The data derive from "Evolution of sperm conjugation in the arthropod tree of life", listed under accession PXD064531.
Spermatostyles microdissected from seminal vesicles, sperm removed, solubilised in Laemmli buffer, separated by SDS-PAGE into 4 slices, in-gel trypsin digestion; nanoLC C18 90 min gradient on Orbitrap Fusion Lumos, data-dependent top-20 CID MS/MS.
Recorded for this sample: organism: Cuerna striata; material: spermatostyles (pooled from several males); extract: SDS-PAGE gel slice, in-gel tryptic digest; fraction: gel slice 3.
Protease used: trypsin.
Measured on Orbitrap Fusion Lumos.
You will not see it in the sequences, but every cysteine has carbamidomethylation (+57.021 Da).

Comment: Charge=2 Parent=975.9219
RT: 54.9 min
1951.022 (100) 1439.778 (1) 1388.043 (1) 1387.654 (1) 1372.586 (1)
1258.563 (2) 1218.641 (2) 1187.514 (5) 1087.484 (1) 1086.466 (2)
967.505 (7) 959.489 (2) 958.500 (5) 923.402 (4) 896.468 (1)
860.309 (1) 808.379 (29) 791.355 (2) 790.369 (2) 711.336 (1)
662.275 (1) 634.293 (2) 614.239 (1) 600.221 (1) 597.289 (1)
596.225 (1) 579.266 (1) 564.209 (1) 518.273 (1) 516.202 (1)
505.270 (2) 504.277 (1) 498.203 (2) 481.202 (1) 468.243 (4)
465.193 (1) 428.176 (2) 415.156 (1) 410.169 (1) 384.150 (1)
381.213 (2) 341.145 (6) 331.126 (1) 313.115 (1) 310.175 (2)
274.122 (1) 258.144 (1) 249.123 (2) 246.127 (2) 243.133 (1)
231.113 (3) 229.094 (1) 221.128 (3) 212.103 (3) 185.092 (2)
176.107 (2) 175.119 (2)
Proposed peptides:
1. FTTDNNATYDPNESAYK 99%
PTMs: none; Calculated mass: 1949.8279 Da; Intensity explained: 32%; Bonds covered: 13 of 16; Neutral mass: 1949.829 Da
What each peak is: y7 at 808.379, PNE internal at 341.145, y10 at 1187.514, y4 at 468.243, y8 at 923.402, b2-H2O at 231.113, a2 at 221.128, y11 at 1258.563, y2 at 310.175, y9 at 1086.466, y3 at 381.213, PNES internal at 428.176, y7-H2O at 790.369, b2 at 249.123, y7-NH3 at 791.355, y6 at 711.336, PNESAY internal at 662.275, y12 at 1372.586, y5 at 597.289, y5-H2O at 579.266, DNNA internal at 415.156, b4 at 465.193